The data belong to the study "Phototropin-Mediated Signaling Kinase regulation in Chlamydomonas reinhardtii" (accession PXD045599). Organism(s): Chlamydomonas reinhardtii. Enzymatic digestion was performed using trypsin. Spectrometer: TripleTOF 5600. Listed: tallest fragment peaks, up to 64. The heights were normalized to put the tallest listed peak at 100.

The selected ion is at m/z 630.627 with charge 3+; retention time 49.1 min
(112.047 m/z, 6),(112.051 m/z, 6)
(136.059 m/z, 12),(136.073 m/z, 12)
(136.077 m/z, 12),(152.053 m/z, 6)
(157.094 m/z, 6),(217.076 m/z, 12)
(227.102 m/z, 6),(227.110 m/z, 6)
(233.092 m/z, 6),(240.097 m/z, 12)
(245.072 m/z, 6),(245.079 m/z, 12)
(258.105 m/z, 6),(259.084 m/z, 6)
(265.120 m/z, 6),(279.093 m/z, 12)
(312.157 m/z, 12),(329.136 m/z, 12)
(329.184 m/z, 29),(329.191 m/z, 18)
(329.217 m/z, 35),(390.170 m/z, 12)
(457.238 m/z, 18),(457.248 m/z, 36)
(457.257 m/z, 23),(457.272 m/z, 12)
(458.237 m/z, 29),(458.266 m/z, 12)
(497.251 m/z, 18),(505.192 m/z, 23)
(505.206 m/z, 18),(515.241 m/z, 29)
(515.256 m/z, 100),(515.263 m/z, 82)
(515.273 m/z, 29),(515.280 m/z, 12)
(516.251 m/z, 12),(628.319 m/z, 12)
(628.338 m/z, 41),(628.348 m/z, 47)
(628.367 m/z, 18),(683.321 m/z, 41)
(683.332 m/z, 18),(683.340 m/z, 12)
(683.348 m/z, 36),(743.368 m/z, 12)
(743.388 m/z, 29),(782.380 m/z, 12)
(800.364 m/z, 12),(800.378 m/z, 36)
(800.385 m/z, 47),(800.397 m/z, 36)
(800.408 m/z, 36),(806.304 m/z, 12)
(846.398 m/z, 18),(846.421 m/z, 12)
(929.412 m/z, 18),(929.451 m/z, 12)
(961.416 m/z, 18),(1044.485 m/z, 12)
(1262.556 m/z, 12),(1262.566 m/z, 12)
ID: KQEAPEYDEGDLGEGPR
Reliability: 0.99
Modifications: none
Elemental formula: C79H120N22O32
Theoretical neutral mass: 1888.8439 Da
Intensity explained: 31%
Backbone bonds with an ion: 10 of 16
Source protein: Lupus La protein (CHLRE_17g724200v5, A0A2K3CQH8)
Location: 259-275
Protein's organism: Chlamydomonas reinhardtii
Matched peaks:
(112.047 m/z, 6) n/a,(112.051 m/z, 6) n/a
(136.059 m/z, 12) n/a,(136.073 m/z, 12) n/a
(136.077 m/z, 12) immonium Y,(152.053 m/z, 6) n/a
(157.094 m/z, 6) n/a,(217.076 m/z, 12) n/a
(227.102 m/z, 6) n/a,(227.110 m/z, 6) n/a
(233.092 m/z, 6) n/a,(240.097 m/z, 12) n/a
(245.072 m/z, 6) n/a,(245.079 m/z, 12) n/a
(258.105 m/z, 6) n/a,(259.084 m/z, 6) n/a
(265.120 m/z, 6) n/a,(279.093 m/z, 12) n/a
(312.157 m/z, 12) n/a,(329.136 m/z, 12) n/a
(329.184 m/z, 29) n/a,(329.191 m/z, 18) y3+
(329.217 m/z, 35) n/a,(390.170 m/z, 12) n/a
(457.238 m/z, 18) b4+,(457.248 m/z, 36) n/a
(457.257 m/z, 23) n/a,(457.272 m/z, 12) n/a
(458.237 m/z, 29) y4+,(458.266 m/z, 12) n/a
(497.251 m/z, 18) y5-H2O+,(505.192 m/z, 23) int PEYD
(505.206 m/z, 18) n/a,(515.241 m/z, 29) n/a
(515.256 m/z, 100) y5+,(515.263 m/z, 82) n/a
(515.273 m/z, 29) n/a,(515.280 m/z, 12) n/a
(516.251 m/z, 12) n/a,(628.319 m/z, 12) n/a
(628.338 m/z, 41) y6+,(628.348 m/z, 47) n/a
(628.367 m/z, 18) n/a,(683.321 m/z, 41) n/a
(683.332 m/z, 18) b6+,(683.340 m/z, 12) n/a
(683.348 m/z, 36) n/a,(743.368 m/z, 12) y7+
(743.388 m/z, 29) n/a,(782.380 m/z, 12) y8-H2O+
(800.364 m/z, 12) n/a,(800.378 m/z, 36) n/a
(800.385 m/z, 47) y8+,(800.397 m/z, 36) n/a
(800.408 m/z, 36) n/a,(806.304 m/z, 12) n/a
(846.398 m/z, 18) b7+,(846.421 m/z, 12) n/a
(929.412 m/z, 18) y9+,(929.451 m/z, 12) n/a
(961.416 m/z, 18) b8+,(1044.485 m/z, 12) n/a
(1262.556 m/z, 12) n/a,(1262.566 m/z, 12) n/a